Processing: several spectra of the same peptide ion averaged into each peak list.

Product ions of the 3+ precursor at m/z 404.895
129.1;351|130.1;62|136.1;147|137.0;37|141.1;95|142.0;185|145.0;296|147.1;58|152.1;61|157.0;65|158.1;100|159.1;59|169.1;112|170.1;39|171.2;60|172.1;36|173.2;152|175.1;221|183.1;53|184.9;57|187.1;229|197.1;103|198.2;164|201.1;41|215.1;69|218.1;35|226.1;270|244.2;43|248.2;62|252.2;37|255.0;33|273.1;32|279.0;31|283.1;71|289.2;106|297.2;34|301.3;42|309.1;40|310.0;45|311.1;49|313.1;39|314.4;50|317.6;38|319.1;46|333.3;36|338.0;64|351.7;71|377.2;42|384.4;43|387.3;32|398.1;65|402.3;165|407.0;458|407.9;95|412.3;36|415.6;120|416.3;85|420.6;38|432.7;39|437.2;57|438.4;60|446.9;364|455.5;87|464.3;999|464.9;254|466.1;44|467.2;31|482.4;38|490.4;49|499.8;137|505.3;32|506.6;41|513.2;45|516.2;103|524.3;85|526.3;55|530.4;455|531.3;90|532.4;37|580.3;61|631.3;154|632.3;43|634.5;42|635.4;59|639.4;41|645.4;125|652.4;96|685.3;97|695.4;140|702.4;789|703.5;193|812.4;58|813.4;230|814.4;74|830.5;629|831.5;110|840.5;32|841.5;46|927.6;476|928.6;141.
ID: ITAPQGDKLNR, 99%
Modifications: none; Formula: C51H89N17O17; Theoretical neutral mass: 1211.6622 Da; Explained intensity: 47%
Fragment assignments: 158.1 y(1)-NH3, 175.1 y(1), 187.1 a(2), 197.1 b(2)-H2O, 289.2 y(2), 351.7 y(6)^2, 402.3 y(3), 415.6 y(7)^2, 464.3 y(8)^2, 499.8 y(9)^2, 530.4 y(4), 531.3 y(4) isotope, 645.4 y(5), 685.3 y(6)-NH3, 702.4 y(6), 703.5 y(6) isotope, 813.4 y(7)-NH3, 814.4 y(7)-NH3 isotope, 830.5 y(7), 831.5 y(7) isotope, 927.6 y(8), 928.6 y(8) isotope

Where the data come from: The sample under study is from Escherichia coli. Acquired with HCD fragmentation. Fragment tolerance: 0.5 m/z.